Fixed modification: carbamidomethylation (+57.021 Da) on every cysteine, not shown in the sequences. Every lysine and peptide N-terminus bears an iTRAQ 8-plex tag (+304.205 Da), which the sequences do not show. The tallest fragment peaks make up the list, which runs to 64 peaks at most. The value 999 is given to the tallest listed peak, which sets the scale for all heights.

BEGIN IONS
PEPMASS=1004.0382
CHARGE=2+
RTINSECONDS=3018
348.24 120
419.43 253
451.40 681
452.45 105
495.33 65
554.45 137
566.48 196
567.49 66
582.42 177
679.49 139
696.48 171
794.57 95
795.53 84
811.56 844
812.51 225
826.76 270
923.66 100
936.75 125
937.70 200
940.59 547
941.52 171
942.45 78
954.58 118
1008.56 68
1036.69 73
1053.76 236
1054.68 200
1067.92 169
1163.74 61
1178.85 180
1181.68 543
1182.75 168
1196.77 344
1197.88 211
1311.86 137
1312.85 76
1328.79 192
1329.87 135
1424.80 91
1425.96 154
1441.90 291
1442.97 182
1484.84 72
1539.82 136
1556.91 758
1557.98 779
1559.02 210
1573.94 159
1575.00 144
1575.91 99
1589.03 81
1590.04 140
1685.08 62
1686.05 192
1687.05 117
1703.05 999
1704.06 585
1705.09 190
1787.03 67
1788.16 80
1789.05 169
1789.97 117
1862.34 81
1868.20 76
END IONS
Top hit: NYNDELQFLDK (prob. 99%)
Modifications: only the fixed ones
Mass error: +2.4 ppm
Intensity explained: 70%
Bond coverage: 10 of 10
Neutral mass: 2006.062 Da
Stretches of unproven order: none
Annotation: 451.40 [y1]; 566.48 [y2]; 826.76 [y4]; 954.58 [y5]; 1067.92 [y6]; 1196.77 [y7]; 1311.86 [y8]; 1425.96 [y9]; 1589.03 [y10]; 419.43 [b1]; 582.42 [b2]; 696.48 [b3]; 811.56 [b4]; 940.59 [b5]; 1053.76 [b6]; 1181.68 [b7]; 1328.79 [b8]; 1441.90 [b9]; 1556.91 [b10]; 936.75 [y5-18]; 937.70 [y5-17]; 1178.85 [y7-18]; 794.57 [b4-17]; 1036.69 [b6-17]; 1163.74 [b7-18]; 1424.80 [b9-17]; 1539.82 [b10-17]; 554.45 [a2]; 679.49 [b3-17 or y3]; 452.45 [y1 isotope]; 567.49 [y2 isotope]; 812.51 [b4 isotope]; 941.52 [b5 isotope]; 1054.68 [b6 isotope]; 1182.75 [b7 isotope]; 1197.88 [y7 isotope]; 1312.85 [y8 isotope]; 1329.87 [b8 isotope]; 1442.97 [b9 isotope]; 1557.98 [b10 isotope]

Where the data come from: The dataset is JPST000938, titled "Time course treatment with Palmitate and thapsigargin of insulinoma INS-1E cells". organism=Rattus rattus. The sample: material: INS-1E insulinoma cells; strain: INS-1E. Enzyme used for proteolysis: trypsin. The mass spectrometer used was LTQ Orbitrap Velos, with CID as the fragmentation method. Fragment masses are of low resolution, good to about 0.5 m/z.